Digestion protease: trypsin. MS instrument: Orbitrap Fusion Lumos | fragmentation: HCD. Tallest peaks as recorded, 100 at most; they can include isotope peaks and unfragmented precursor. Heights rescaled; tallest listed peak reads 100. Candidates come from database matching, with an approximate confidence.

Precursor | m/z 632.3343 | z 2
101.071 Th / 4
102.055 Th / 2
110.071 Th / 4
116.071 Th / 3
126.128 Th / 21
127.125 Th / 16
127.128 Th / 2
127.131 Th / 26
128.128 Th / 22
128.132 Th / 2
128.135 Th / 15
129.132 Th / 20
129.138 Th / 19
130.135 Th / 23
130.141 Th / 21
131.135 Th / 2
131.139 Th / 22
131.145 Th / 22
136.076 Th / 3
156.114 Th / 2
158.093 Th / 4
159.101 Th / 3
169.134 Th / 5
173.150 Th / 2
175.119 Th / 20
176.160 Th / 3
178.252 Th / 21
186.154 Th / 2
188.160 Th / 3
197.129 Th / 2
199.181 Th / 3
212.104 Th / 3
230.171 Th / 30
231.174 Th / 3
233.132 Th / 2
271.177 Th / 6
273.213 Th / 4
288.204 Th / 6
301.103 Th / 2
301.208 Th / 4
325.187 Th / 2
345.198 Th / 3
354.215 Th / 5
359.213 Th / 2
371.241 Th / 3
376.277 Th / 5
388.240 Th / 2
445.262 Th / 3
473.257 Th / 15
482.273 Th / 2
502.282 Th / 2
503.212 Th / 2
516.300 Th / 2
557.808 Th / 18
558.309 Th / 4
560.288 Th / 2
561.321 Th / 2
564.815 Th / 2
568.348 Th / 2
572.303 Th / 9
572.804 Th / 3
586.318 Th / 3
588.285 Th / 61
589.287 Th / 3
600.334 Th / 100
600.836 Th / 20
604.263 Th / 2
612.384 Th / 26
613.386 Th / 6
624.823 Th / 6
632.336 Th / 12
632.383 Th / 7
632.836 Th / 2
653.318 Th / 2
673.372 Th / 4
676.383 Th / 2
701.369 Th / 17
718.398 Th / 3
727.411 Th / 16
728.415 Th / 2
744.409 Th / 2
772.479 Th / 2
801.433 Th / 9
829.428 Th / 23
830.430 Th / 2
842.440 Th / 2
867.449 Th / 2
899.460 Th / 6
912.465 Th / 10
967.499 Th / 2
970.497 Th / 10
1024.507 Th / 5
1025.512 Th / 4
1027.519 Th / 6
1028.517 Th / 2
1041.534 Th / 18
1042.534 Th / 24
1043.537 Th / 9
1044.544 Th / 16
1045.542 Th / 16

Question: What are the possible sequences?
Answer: (+229.16)-AGDDLQM(+15.99)IR
Assignment confidence: 0.99

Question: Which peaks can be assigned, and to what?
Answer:
* 175.119 = y_1+
* 288.204 = y_2+
* 676.383 = y_5+
* 301.208 = b_1+
* 473.257 = b_3+
* 588.285 = b_4+
* 701.369 = b_5+
* 829.428 = b_6+
* 158.093 = y_1-NH3+
* 271.177 = y_2-NH3+
* 371.241 = y_3-CH4SO+
* 612.384 = y_5-CH4SO+
* 727.411 = y_6-CH4SO+
* 842.440 = y_7-CH4SO+
* 899.460 = y_8-CH4SO+
* 912.465 = b_7-CH4SO+
* 273.213 = a_1+
* 445.262 = a_3+
* 560.288 = a_4+
* 673.372 = a_5+
* 801.433 = a_6+
* 600.334 = p-CH4SO++
* 632.336 = p++
* 101.071 = immonium Q
* 230.171 = intact tag
* 126.128 = tag reporter
* 127.125 = tag reporter
* 127.128 = tag reporter
* 127.131 = tag reporter
* 128.128 = tag reporter
* 128.132 = tag reporter
* 128.135 = tag reporter
* 129.132 = tag reporter
* 129.138 = tag reporter
* 130.135 = tag reporter
* 130.141 = tag reporter
* 131.135 = tag reporter
* 131.139 = tag reporter
* 131.145 = tag reporter
* 231.174 = intact tag isotope
* 589.287 = b_4+ isotope
* 600.836 = p-CH4SO++ isotope
* 613.386 = y_5-CH4SO+ isotope
* 632.836 = p++ isotope
* 728.415 = y_6-CH4SO+ isotope
* 830.430 = b_6+ isotope

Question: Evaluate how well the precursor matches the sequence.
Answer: Compared with the calculated m/z (632.3319), the error amounts to +3.9 ppm.

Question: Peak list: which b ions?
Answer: b1, b3, b4, b5 and b6.